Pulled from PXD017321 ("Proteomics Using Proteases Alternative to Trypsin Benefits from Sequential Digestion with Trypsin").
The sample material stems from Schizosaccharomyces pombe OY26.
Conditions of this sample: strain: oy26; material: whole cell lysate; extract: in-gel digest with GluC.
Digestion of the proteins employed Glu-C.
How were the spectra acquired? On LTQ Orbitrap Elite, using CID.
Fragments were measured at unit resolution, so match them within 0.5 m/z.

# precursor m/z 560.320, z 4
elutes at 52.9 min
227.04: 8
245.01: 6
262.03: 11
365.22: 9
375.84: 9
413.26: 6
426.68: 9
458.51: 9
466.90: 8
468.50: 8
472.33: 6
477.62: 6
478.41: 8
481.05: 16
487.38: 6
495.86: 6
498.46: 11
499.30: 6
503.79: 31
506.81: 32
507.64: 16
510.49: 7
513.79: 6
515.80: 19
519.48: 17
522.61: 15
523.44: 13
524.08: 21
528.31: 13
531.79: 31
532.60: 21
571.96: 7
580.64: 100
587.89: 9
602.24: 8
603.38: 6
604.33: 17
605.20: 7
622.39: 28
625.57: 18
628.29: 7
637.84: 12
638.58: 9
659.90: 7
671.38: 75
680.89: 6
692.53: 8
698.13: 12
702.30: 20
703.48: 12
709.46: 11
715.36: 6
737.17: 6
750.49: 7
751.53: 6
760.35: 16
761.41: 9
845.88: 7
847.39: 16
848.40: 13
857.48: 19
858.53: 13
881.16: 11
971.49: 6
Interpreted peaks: 622.39: y5, 750.49: y6 +K, 375.84: y6(2+), 580.64: y10(2+), 637.84: y11(2+) +D, 702.30: y12(2+) +K, 881.16: y16(2+), 587.89: y16(3+), 625.57: y17(3+) +L, 671.38: y18(3+) +H, 365.22: b3 +LNH, 478.41: b4 +L, 680.89: b13(2+), 604.33: y5-H2O, 709.46: y19(3+) or a7
Peptide call: LNHLASTVKDPLAKKAFQKE
ID confidence: 99%
Other possibilities: none in contention
PTMs: none
Chemical formula: C101H168N28O29
Monoisotopic mass: 2237.2532 Da
Backbone bonds with an ion: 9 of 19
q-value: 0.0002
Protein match: Probable UTP--glucose-1-phosphate uridylyltransferase (fyu1, P78811)
Residues: 37-56
Order taken from the database: L1-N2, A5-V8, P11-A13, A16-E20